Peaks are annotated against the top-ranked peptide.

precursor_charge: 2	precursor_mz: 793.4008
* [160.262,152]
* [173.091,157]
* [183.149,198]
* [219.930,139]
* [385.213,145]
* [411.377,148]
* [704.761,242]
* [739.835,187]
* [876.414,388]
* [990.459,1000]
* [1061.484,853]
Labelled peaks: y8 at 876.414; y9 at 990.459; y10 at 1061.484
Leading candidate: LSGGPLANGENSNLSR (0.60)
Measured neutral mass: 1584.787 Da

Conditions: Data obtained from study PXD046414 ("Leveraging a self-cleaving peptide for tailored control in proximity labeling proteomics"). Taxon: Homo sapiens. Recorded for this sample: material: cells; extract: streptavidin pull-down of biotinylated proteins. Digested with trypsin. Instrument for these spectra: Q Exactive HF. Where isotope peaks gave a fragment's charge, it was converted to its singly charged m/z.